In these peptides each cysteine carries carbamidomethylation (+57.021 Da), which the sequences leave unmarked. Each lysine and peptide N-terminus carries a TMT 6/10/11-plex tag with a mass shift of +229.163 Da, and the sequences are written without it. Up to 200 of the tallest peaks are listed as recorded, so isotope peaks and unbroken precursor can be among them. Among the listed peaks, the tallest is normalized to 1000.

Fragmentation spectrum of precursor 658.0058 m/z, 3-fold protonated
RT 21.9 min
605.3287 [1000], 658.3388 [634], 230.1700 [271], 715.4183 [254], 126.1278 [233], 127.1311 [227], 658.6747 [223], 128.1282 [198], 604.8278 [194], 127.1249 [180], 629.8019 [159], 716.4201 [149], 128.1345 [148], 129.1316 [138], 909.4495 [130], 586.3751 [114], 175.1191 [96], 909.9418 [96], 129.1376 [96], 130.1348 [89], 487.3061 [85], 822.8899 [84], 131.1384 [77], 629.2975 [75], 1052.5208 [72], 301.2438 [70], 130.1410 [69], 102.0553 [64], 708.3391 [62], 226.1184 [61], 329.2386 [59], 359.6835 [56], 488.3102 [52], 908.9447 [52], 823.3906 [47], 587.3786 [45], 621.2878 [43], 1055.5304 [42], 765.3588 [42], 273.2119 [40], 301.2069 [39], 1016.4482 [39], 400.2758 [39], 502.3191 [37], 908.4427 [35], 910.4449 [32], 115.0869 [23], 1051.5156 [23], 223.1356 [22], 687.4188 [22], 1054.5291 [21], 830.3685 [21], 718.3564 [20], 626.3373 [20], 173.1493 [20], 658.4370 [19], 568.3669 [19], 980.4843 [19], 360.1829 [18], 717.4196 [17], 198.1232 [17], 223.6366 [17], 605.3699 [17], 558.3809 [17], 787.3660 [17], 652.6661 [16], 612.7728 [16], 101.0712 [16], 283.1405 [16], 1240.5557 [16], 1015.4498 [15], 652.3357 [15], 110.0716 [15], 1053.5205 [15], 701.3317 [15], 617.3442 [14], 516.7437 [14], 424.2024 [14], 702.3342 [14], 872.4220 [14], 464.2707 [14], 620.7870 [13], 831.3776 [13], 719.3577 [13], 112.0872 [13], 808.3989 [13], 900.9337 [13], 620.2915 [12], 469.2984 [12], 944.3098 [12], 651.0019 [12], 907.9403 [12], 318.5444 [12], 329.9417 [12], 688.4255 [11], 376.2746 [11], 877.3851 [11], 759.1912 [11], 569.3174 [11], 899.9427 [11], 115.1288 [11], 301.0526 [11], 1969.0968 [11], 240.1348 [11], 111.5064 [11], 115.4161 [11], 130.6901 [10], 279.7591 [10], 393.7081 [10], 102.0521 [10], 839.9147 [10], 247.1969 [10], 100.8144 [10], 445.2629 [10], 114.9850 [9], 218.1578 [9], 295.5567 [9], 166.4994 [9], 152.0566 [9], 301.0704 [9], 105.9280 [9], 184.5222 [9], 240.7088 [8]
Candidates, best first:
  VASVEPQGQEGSENRR (prob. 99%)
Mods: only the fixed ones
Precursor mass error: -0.9 ppm
Backbone bonds with an ion: 10 of 15
Order not shown by the fragments: P6-Q7, G8-Q9, G11-E13, N14-R15
Fragment annotation:
m/z 230.1700: cleaved tag
m/z 715.4183: b5
m/z 126.1278: reporter
m/z 127.1311: reporter
m/z 128.1282: reporter
m/z 127.1249: reporter
m/z 716.4201: b5 M+1
m/z 128.1345: reporter
m/z 129.1316: reporter
m/z 586.3751: b4
m/z 175.1191: y1
m/z 129.1376: reporter
m/z 130.1348: reporter
m/z 487.3061: b3
m/z 131.1384: reporter
m/z 629.2975: y11(2+)
m/z 301.2438: a1
m/z 130.1410: reporter
m/z 102.0553: immonium E
m/z 329.2386: b1
m/z 359.6835: y6(2+)
m/z 488.3102: b3 M+1
m/z 587.3786: b4 M+1
m/z 400.2758: b2
m/z 223.1356: y3(2+)
m/z 687.4188: a5
m/z 830.3685: y7-NH3
m/z 718.3564: y6
m/z 568.3669: b4-H2O
m/z 360.1829: y6(2+) M+1
m/z 717.4196: b5 M+2
m/z 558.3809: a4
m/z 652.6661: precursor-NH3(3+) M+1
m/z 101.0712: immonium Q
m/z 283.1405: int PQG
m/z 1240.5557: y11-NH3
m/z 1015.4498: y9-NH3
m/z 652.3357: precursor-NH3(3+)
m/z 701.3317: y6-NH3
m/z 516.7437: y9(2+)
m/z 424.2024: y7(2+)
m/z 702.3342: y6-NH3 M+1
m/z 620.7870: y11-NH3(2+)
m/z 831.3776: y7-NH3 M+1
m/z 719.3577: y6 M+1
m/z 112.0872: immonium R-NH3
m/z 620.2915: y11-H2O(2+)
m/z 469.2984: b3-H2O
m/z 688.4255: a5 M+1
m/z 445.2629: y3

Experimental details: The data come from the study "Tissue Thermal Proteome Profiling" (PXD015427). The analysed material came from Rattus norvegicus. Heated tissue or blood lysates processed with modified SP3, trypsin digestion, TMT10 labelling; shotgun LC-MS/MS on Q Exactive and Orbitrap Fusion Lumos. For digestion, trypsin was used. The data were collected using HCD fragmentation.